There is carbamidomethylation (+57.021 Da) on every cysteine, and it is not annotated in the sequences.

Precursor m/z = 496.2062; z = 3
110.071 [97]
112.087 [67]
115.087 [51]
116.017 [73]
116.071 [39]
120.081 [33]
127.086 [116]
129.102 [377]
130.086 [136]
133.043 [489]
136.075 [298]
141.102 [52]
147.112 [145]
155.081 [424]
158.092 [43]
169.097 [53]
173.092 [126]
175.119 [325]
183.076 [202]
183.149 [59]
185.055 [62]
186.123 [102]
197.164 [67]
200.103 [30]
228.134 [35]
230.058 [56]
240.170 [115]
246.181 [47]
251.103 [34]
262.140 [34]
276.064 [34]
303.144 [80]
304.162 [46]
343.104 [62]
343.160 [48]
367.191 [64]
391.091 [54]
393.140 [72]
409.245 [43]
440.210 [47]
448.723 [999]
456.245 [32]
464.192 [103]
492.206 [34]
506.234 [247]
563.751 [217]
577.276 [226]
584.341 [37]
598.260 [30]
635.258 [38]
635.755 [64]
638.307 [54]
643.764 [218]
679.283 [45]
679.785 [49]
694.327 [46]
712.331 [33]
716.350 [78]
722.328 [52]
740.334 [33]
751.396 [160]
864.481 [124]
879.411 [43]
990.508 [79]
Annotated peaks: 175.119 (y_1 +R), 304.162 (y_2 +E), 464.192 (y_3 +C), 577.276 (y_4 +L), 367.191 (y_5²⁺ +R), 448.723 (y_6²⁺ +Y), 506.234 (y_7²⁺ +D), 563.751 (y_8²⁺ +D), 643.764 (y_9²⁺ +C), 679.283 (y_10²⁺ +A), 158.092 (y_1-NH3), 716.350 (y_5-NH3), 879.411 (y_6-NH3), 440.210 (y_6-NH3²⁺), 635.258 (y_9-NH3²⁺), 183.076 (b_2-H2O), 343.104 (b_3-H2O), 173.092 (a_2), 276.064 (internal-CD), 391.091 (internal-CDD), 112.087 (imm(R-NH3)), 133.043 (imm(C(cam))), 136.075 (imm(Y)), 679.785 (y_10²⁺ 13C)
First choice: EACDDYRLCER - 0.99
Modified residues: only the fixed ones | Formula: C58H91N19O23S2 | Precursor mass error: -0.6 ppm | Matched intensity: 56% | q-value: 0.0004 | Protein's organism: Homo sapiens | Neutral mass: 1485.597 Da | Stretches of unproven order: none

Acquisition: The sample originates from Homo sapiens. The sample: material: cartilage tissue; clinical group: osteoarthritis; extract: tryptic peptide digest. Digestion enzyme: trypsin. Measured on Q Exactive (HCD).